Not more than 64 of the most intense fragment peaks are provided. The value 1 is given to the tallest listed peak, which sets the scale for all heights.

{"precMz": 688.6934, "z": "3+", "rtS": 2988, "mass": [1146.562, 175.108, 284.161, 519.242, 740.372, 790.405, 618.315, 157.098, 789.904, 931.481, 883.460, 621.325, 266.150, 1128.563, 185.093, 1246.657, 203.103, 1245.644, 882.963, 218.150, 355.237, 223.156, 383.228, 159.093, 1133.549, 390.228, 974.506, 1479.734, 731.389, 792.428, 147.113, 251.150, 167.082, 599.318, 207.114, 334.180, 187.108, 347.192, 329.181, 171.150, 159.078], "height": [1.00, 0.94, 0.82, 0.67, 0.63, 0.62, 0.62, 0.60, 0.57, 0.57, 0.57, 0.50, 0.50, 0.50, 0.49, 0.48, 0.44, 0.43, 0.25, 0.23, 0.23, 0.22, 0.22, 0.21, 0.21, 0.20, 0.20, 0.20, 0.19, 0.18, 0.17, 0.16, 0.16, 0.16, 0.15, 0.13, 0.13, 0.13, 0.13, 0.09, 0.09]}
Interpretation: TTPSVVSFVGDDKLVGDEAK (0.99)
Modifications: none
Chemical formula: C90H146N22O33
Theoretical neutral mass: 2063.0423 Da
Backbone bonds with an ion: 13 of 19
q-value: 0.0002
From protein: Heat shock 70-related protein 5 (DDB_G0285709, Q54MR6)
Organism: Dictyostelium discoideum
Order not fixed by the main ion series: S4-V5, S7-F8, G10-D11, D12-K13, G16-D17
Interpreted peaks:
ion	m/z
y1	147.113
y2	218.150
y3	347.192
y5	519.242
y6	618.315
y7	731.389
y9	974.506
y11	1146.562
y12	1245.644
y14	1479.734
y14^2+	740.372
y15^2+	789.904
y17^2+	882.963
y18^2+	931.481
y18^3+	621.325
b2	203.103
y3-H2O	329.181
y11-H2O	1128.563
b2-H2O	185.093
a2	175.108
int VG	157.098
int SV	187.108
int PSV-H2O	266.150
int PSV	284.161
int PSVV	383.228
y15^2+ 13C	790.405
y12 13C	1246.657

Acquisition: Origin (species): Dictyostelium discoideum. The digestion used trypsin. Fragment spectra were generated by HCD and measured on Q Exactive.